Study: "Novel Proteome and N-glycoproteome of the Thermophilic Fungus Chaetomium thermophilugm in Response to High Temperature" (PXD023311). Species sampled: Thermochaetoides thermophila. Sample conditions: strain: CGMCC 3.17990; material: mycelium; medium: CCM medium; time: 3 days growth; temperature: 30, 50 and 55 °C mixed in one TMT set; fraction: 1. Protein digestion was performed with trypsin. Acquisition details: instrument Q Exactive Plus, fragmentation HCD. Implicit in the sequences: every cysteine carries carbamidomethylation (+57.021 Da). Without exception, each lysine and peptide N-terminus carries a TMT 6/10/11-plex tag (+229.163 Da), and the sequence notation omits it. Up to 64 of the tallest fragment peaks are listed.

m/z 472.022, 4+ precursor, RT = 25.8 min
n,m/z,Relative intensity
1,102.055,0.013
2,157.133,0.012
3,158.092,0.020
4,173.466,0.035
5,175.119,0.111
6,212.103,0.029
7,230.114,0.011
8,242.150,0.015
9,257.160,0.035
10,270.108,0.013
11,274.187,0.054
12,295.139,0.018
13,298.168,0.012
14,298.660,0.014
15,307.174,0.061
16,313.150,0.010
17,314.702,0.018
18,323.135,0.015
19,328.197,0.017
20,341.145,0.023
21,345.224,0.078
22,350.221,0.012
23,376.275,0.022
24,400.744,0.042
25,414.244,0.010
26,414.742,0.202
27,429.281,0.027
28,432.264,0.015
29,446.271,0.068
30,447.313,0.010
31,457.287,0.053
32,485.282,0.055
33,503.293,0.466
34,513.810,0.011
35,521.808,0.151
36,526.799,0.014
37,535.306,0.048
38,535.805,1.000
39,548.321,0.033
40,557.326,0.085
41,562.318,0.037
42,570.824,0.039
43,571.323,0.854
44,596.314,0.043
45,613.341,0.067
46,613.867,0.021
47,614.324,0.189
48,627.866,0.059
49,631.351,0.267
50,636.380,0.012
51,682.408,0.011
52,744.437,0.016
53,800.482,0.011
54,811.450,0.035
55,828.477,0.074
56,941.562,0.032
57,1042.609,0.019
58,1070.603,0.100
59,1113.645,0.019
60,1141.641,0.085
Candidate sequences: {"RLEAELEALQGTAVR": 0.99}
PTMs: only the fixed ones | Calculated mass: 1884.0632 Da | Bonds covered: 12 of 14 | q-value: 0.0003 | Neutral mass: 1884.059 Da | Order not shown by the fragments: R1-E3
Matched peaks:
  175.119 y1+
  274.187 y2+
  345.224 y3+
  446.271 y4+
  503.293 y5+
  631.351 y6+
  744.437 y7+
  314.702 b3++
  350.221 b4++
  828.477 b5+
  414.742 b5++
  941.562 b6+
  1070.603 b7+
  535.805 b7++
  1141.641 b8+
  571.323 b8++
  627.866 b9++
  158.092 y1-NH3+
  257.160 y2-NH3+
  328.197 y3-NH3+
  485.282 y5-H2O+
  613.341 y6-H2O+
  614.324 y6-NH3+
  307.174 y6-H2O++
  682.408 b4-NH3+
  811.450 b5-NH3+
  526.799 b7-H2O++
  562.318 b8-H2O++
  800.482 a5+
  1042.609 a7+
  1113.645 a8+
  212.103 internal GTA-H2O
  230.114 internal GTA
  242.150 internal LQ
  102.055 immonium E